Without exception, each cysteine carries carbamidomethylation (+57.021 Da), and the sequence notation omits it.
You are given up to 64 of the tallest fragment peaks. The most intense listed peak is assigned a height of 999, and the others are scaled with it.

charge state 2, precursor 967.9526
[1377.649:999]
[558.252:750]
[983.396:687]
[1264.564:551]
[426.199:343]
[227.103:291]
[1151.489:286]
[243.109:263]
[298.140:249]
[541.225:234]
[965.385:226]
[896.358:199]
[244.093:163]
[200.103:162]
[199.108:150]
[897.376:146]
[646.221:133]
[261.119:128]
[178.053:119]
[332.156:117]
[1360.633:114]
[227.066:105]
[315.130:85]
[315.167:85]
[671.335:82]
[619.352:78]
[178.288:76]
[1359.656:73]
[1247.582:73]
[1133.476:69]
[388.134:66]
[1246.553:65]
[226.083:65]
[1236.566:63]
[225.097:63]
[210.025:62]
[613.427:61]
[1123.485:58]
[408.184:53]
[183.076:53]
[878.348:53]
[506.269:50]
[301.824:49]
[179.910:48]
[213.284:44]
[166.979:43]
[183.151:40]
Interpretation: EEEEEIHSPALLPEAQN
Match confidence: 0.99
Modified residues: none
Formula: C82H127N21O33
Precursor mass error: +0.1 ppm
Cleavages seen: 9 of 16
Source protein: Protein lin-28 homolog A (Lin28a, Q8K3Y3)
Position in protein: 193-209
Species: Mus musculus
Observed mass: 1933.891 Da
Annotation:
[1377.649:999] [b12]
[558.252:750] [y5]
[983.396:687] [b8]
[1264.564:551] [b11]
[426.199:343] [internal PEAQ]
[227.103:291] [internal PE]
[1151.489:286] [b10]
[243.109:263] [y2-H2O]
[298.140:249] [internal PEA]
[541.225:234] [y5-NH3]
[965.385:226] [b8-H2O]
[896.358:199] [b7]
[244.093:163] [y2-NH3]
[200.103:162] [internal AQ]
[199.108:150] [internal PE-CO]
[897.376:146] [?]
[646.221:133] [b5]
[261.119:128] [y2]
[178.053:119] [?]
[332.156:117] [y3]
[1360.633:114] [?]
[227.066:105] [?]
[315.130:85] [y3-NH3]
[315.167:85] [?]
[671.335:82] [y6]
[619.352:78] [?]
[178.288:76] [?]
[1359.656:73] [b12-H2O]
[1247.582:73] [?]
[1133.476:69] [b10-H2O]
[388.134:66] [b3]
[1246.553:65] [b11-H2O]
[226.083:65] [?]
[1236.566:63] [a11]
[225.097:63] [internal HS]
[210.025:62] [?]
[613.427:61] [?]
[1123.485:58] [a10]
[408.184:53] [?]
[183.076:53] [?]
[878.348:53] [b7-H2O]
[506.269:50] [?]
[301.824:49] [?]
[179.910:48] [?]
[213.284:44] [?]
[166.979:43] [?]
[183.151:40] [?]

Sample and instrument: Sample species: Mus musculus. Sample conditions: strain: EGFP-SSC cell line; material: spermatogonial stem cell lysate; treatment: H3S10ph peptide bait; time: 48 h differentiation co-culture; extract: biotin-streptavidin peptide pull-down, on-bead digest. Protease used: trypsin. Acquisition instrument: Orbitrap Fusion Lumos. Fragment m/z values are singly charged equivalents where a charge could be assigned, and as recorded otherwise.